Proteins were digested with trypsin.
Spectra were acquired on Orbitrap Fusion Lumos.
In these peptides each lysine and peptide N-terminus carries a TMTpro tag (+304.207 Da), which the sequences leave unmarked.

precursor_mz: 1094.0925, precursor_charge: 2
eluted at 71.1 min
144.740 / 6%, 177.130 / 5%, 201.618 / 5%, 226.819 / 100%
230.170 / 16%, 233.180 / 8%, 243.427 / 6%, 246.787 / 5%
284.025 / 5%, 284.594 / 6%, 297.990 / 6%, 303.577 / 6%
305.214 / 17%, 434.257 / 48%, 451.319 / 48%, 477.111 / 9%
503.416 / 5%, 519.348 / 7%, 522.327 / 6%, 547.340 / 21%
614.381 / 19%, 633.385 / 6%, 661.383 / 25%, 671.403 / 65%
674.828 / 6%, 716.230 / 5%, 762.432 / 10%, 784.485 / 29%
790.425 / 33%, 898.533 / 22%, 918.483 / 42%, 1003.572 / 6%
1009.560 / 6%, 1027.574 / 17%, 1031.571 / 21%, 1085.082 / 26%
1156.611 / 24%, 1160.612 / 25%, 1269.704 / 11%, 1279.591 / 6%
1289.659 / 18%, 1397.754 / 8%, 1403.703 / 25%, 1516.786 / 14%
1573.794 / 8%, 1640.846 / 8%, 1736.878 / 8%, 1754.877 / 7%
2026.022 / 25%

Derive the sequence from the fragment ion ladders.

The uncharged mass of the precursor at m/z 1094.0925 (2+) is 2186.170 Da.

y ladder, starting at 19.018 for water plus a proton, read from the C-terminus:
y1 451.319: +432.301 = K(+304.21)
y2 614.381: +163.062 = Y
y3 671.403: +57.022 = G
y4 784.485: +113.082 = L/I
y5 898.533: +114.048 = N
y6 1027.574: +129.041 = E
y7 1156.611: +129.037 = E
y8 1269.704: +113.093 = L/I
y9 1397.754: +128.050 = Q
y11 1640.846: +243.092 = maybe D + Q, or E + N, or G + W; order not shown
Delta (MH+ - last y): 546.33 = maybe E + L/I, after taking off the terminal +304.21; order not shown

The b series goes from the N-terminus, and its starting value is a proton (1.007):
b1 434.257: +433.250 = E with the terminal +304.21
b2 547.340: +113.083 = L/I
b3 661.383: +114.043 = N
b4 790.425: +129.042 = E
b5 918.483: +128.058 = Q
b6 1031.571: +113.088 = L/I
b7 1160.612: +129.041 = E
b8 1289.659: +129.047 = E
b9 1403.703: +114.044 = N
b10 1516.786: +113.083 = L/I
b11 1573.794: +57.008 = G
Between the last b ion and the whole peptide (MH+ - H2O): 595.37 = maybe K(+304.21) + Y; order not shown

The matched peptide reads ELNEQLEENLGYK and has a calculated mass of 2186.172 Da. The ladders do not distinguish L from I.

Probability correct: 0.99
Annotated peaks:
whole tag: 305.214
b1: 434.257
y1: 451.319
a2: 519.348
b2: 547.340
y2: 614.381
a3: 633.385
b3: 661.383
y3: 671.403
a4: 762.432
y4: 784.485
b4: 790.425
y5: 898.533
b5: 918.483
a6: 1003.572
y6-H2O: 1009.560
y6: 1027.574
b6: 1031.571
prec-H2O^2: 1085.082
y7: 1156.611
b7: 1160.612
y8: 1269.704
b8: 1289.659
y9: 1397.754
b9: 1403.703
b10: 1516.786
b11: 1573.794
y11: 1640.846
b12: 1736.878